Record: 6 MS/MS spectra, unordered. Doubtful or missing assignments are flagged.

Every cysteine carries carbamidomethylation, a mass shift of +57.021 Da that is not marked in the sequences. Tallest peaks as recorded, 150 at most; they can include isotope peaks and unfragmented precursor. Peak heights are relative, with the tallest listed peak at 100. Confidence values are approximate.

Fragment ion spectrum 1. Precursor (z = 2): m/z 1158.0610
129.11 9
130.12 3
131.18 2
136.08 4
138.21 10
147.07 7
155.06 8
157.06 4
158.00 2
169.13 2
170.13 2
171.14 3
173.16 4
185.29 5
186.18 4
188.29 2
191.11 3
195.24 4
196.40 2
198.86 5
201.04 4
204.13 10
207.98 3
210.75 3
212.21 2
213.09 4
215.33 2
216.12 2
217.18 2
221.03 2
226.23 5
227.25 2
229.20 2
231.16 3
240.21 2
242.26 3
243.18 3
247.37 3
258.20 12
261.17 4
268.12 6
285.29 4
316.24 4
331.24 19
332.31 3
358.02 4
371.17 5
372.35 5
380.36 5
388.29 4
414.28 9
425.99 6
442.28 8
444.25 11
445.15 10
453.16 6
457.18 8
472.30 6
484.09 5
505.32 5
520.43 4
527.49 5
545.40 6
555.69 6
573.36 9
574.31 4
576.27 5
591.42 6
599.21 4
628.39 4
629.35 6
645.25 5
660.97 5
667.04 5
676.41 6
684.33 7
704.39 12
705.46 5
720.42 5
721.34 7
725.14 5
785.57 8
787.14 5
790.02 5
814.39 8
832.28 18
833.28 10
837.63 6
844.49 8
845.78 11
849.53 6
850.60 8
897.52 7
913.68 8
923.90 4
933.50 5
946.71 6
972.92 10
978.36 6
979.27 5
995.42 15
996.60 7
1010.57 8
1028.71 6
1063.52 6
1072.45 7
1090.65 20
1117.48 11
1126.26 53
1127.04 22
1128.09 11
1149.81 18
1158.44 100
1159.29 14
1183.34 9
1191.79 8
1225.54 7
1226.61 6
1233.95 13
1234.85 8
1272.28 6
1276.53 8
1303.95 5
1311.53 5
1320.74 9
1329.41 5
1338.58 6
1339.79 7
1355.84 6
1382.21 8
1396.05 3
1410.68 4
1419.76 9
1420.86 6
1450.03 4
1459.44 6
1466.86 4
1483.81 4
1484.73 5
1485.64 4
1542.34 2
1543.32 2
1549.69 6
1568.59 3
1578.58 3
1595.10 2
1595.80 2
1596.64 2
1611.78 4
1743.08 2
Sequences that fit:
  KSDLEMQYETLQEELM(+15.99)ALK	0.99
Theoretical neutral mass: 2314.1073 Da | Precursor error: +0.1 ppm | Bond coverage: 12 of 18 | Precursor neutral mass: 2314.107 Da | Specificity: one end was not made by the enzyme
Peak identities: y(1) at 147.07 | y(5) at 591.42 | y(6) at 720.42 | y(7) at 849.53 | y(9) at 1090.65 | y(10) at 1191.79 | y(11) at 1320.74 | y(12) at 1483.81 | y(13) at 1611.78 | b(2) at 216.12 | b(4) at 444.25 | b(5) at 573.36 | b(6) at 704.39 | b(7) at 832.28 | b(8) at 995.42 | b(10) at 1225.54 | b(13) at 1595.80 | y(1)-18 at 129.11 | y(2)-18 at 242.26 | y(2)-17 at 243.18 | b(7)-18 at 814.39 | a(2) at 188.29 | a(5) at 545.40 | a(6) at 676.41 | b(3) or y(3) at 331.24 | immonium Y at 136.08 | b(6) iso1 at 705.46 | b(7) iso1 at 833.28 | b(8) iso1 at 996.60 | b(10) iso1 at 1226.61 | y(12) iso1 at 1484.73 | b(13) iso1 at 1596.64

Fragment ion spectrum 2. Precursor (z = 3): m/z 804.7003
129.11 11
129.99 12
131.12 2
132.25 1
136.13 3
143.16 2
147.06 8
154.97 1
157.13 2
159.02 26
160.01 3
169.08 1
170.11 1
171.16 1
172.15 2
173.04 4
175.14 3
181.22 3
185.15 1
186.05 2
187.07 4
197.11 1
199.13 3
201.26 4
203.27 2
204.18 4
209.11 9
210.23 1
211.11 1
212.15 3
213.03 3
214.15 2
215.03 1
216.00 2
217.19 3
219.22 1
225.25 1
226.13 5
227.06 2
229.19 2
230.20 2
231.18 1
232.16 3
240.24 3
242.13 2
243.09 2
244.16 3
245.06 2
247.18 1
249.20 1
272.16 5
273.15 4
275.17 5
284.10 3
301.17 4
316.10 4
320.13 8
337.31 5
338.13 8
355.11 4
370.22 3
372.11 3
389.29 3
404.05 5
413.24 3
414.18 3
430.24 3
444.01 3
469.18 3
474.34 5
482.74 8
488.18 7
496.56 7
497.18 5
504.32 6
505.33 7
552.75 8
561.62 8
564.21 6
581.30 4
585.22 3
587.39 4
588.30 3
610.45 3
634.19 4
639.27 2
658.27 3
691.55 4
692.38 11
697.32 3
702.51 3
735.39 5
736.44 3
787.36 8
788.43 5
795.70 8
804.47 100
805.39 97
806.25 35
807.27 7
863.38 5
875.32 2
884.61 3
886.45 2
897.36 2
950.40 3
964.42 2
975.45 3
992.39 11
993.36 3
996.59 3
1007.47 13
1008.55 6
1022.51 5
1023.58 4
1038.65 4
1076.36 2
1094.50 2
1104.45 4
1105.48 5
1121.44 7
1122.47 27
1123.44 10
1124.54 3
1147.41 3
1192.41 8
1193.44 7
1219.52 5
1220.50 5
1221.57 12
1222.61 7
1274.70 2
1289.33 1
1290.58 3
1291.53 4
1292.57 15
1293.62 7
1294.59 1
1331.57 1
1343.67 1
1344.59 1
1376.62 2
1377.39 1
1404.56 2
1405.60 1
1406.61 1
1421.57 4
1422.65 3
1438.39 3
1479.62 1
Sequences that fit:
  EYTEENIQLVADGCCNLQKQ	0.85
  something else	0.15
Theoretical neutral mass: 2411.0733 Da | Precursor error: +2.4 ppm | Bond coverage: 6 of 19 | Precursor neutral mass: 2411.079 Da | Specificity: one end was not made by the enzyme
Peak identities: y(1) at 147.06 | y(2) at 275.17 | y(7) at 950.40 | y(9) at 1122.47 | y(11) at 1292.57 | b(10) at 1219.52 | b(10)^2 at 610.45 | b(11) at 1290.58 | y(1)-18 at 129.11 | y(9)-18 at 1104.45 | y(9)-17 at 1105.48 | b(5)-18 at 634.19 | b(17)-18^2 at 996.59 | y(8) or b(8) at 1007.47 | immonium Y at 136.13 | y(9) iso1 at 1123.44 | y(11) iso1 at 1293.62

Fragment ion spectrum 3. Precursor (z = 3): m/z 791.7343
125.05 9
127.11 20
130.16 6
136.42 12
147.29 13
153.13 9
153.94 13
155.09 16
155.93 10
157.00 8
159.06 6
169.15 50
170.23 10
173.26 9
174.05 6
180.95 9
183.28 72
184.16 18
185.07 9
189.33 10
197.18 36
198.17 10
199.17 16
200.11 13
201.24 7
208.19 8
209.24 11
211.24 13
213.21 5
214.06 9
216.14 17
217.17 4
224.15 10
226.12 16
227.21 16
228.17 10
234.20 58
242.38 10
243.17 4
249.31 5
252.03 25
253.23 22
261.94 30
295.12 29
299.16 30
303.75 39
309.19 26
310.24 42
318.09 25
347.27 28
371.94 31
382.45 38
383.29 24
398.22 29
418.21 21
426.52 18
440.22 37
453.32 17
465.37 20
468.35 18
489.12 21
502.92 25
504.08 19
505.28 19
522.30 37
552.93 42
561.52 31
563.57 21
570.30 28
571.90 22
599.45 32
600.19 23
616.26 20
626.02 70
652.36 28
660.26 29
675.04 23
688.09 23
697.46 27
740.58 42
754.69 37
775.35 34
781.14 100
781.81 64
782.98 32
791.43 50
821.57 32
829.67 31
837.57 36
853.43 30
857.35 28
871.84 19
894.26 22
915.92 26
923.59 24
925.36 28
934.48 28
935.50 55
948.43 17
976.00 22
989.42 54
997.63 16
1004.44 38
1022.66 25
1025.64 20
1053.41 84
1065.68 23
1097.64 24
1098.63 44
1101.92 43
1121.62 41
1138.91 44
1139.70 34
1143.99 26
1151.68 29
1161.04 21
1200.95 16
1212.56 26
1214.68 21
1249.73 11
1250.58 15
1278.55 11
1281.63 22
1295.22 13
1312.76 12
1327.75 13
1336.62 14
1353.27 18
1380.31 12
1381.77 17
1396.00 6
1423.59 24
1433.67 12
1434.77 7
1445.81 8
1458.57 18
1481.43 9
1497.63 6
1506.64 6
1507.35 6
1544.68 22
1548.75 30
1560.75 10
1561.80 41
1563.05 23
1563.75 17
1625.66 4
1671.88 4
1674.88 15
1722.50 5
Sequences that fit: no reliable match
Precursor neutral mass: 2372.181 Da

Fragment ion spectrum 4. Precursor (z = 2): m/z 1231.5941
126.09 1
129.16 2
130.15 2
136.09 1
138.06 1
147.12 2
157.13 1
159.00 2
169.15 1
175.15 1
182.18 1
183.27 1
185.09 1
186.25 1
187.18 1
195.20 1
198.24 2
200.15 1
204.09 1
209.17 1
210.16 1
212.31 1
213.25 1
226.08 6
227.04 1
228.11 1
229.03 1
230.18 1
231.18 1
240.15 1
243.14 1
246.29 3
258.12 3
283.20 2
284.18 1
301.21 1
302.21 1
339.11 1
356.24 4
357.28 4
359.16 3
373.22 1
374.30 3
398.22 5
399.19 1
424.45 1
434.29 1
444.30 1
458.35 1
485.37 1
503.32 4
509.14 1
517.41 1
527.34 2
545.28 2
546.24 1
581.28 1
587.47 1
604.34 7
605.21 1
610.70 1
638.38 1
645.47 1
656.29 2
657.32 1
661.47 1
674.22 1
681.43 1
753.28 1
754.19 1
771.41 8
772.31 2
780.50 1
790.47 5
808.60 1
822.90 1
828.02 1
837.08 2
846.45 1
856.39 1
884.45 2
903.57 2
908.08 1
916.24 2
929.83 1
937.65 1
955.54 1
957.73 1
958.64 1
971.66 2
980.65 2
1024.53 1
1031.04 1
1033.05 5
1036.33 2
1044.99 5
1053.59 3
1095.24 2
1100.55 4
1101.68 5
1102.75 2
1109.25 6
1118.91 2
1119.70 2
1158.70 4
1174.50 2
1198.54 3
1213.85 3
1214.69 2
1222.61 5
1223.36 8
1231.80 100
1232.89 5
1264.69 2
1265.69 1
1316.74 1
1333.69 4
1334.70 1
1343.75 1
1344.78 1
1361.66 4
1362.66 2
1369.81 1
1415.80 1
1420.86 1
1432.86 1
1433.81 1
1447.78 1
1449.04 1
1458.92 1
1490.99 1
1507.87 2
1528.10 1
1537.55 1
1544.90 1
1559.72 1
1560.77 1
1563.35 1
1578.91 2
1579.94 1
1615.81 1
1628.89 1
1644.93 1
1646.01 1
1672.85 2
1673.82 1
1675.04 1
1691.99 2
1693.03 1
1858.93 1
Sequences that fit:
  PQGDEEDIASRYPTLWTEQVK	0.99
Theoretical neutral mass: 2461.1761 Da | Precursor error: -1.0 ppm | Bond coverage: 18 of 20 | Precursor neutral mass: 2461.174 Da | Specificity: one end was not made by the enzyme
Peak identities: y(1) at 147.12 | y(2) at 246.29 | y(3) at 374.30 | y(4) at 503.32 | y(5) at 604.34 | y(6) at 790.47 | y(7) at 903.57 | y(9) at 1101.68 | y(10) at 1264.69 | y(11) at 1420.86 | y(12) at 1507.87 | y(13) at 1578.91 | y(14) at 1691.99 | y(17)^2 at 1033.05 | b(2) at 226.08 | b(3) at 283.20 | b(4) at 398.22 | b(5) at 527.34 | b(6) at 656.29 | b(7) at 771.41 | b(8) at 884.45 | b(9) at 955.54 | b(11) at 1198.54 | b(12) at 1361.66 | b(14) at 1559.72 | b(15) at 1672.85 | b(16) at 1858.93 | b(17)^2 at 980.65 | b(18)^2 at 1044.99 | b(19)^2 at 1109.25 | b(20)^2 at 1158.70 | y(1)-18 at 129.16 | y(3)-18 at 356.24 | y(4)-18 at 485.37 | b(2)-17 at 209.17 | b(6)-18 at 638.38 | b(7)-18 at 753.28 | a(2) at 198.24 | a(8) at 856.39 | prec-18^2 at 1222.61 | immonium Y at 136.09 | immonium W at 159.00 | b(4) iso1 at 399.19 | y(5) iso1 at 605.21 | b(6) iso1 at 657.32 | b(7) iso1 at 772.31 | y(9) iso1 at 1102.75 | y(10) iso1 at 1265.69 | b(12) iso1 at 1362.66 | b(14) iso1 at 1560.77 | y(13) iso1 at 1579.94 | b(15) iso1 at 1673.82 | y(14) iso1 at 1693.03

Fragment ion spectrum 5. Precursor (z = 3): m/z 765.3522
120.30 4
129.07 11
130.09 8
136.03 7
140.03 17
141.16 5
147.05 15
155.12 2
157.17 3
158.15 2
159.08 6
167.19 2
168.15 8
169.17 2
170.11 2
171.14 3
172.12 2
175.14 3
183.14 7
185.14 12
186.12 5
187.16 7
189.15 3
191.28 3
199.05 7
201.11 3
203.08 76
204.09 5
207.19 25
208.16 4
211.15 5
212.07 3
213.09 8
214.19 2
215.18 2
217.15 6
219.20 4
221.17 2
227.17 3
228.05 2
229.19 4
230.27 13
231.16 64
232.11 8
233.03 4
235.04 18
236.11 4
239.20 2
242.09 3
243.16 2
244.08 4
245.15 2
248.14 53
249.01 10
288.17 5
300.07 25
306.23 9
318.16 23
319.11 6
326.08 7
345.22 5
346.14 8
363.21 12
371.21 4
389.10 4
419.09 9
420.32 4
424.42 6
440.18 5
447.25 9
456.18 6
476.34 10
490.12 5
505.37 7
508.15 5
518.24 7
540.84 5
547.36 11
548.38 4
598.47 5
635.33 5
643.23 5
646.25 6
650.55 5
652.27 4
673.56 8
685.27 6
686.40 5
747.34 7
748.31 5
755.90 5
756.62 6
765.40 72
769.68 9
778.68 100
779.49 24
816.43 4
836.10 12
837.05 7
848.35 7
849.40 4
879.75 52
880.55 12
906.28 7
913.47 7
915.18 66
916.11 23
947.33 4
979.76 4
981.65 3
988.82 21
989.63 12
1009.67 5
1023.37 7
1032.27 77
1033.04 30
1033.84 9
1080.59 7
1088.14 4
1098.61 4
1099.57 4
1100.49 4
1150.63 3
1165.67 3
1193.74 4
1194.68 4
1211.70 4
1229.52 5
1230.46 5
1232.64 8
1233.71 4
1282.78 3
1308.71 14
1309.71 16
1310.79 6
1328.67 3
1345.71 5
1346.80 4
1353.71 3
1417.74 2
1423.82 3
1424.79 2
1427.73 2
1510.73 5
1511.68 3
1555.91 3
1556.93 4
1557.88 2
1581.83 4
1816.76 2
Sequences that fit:
  M(+15.99)SGNGREMGEFGLREYSEVK as its M+2 isotope	0.95
Theoretical neutral mass: 2291.0311 Da | Bond coverage: 6 of 19 | Precursor neutral mass: 2293.035 Da (M+2 peak)
Peak identities: y(1) at 147.05 | y(9) at 1080.59 | y(15)^2 at 915.18 | b(2) at 235.04 | b(12)^2 at 635.33 | b(14)^2 at 769.68 | y(1)-18 at 129.07 | b(4)-17 at 389.10 | a(2) at 207.19 | immonium Y at 136.03

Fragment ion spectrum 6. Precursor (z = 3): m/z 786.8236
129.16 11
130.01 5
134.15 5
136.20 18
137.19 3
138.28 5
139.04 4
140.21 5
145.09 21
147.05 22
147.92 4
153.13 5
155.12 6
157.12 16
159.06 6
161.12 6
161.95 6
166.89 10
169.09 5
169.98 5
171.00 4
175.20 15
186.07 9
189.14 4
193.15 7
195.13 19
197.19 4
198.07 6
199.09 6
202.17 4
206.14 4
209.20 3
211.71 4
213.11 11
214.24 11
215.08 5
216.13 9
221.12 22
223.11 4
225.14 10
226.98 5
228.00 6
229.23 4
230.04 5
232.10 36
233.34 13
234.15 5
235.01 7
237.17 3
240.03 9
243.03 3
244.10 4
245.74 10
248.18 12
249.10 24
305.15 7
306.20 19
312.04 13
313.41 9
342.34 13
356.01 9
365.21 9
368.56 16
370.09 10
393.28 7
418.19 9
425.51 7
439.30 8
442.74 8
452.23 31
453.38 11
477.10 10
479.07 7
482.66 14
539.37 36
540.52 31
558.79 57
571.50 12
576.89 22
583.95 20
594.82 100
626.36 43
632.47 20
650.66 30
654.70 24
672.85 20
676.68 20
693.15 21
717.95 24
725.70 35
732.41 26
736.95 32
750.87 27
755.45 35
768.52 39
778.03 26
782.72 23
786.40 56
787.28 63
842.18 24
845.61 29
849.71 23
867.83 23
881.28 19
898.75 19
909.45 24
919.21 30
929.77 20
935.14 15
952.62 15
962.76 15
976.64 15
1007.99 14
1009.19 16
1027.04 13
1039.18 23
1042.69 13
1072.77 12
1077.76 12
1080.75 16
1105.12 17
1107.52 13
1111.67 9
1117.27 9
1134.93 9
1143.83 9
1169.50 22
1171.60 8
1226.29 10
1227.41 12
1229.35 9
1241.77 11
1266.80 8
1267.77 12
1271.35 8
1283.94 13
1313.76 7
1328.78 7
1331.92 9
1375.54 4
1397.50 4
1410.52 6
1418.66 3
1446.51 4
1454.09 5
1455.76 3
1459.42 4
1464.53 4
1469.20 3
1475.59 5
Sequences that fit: unidentified
Precursor neutral mass: 2357.449 Da

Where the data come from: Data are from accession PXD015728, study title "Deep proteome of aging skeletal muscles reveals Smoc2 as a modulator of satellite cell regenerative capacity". organism=Homo sapiens. The peptides result from digestion with trypsin. Data were collected on Orbitrap Fusion Lumos. Fragment m/z values are accurate only to about 0.5.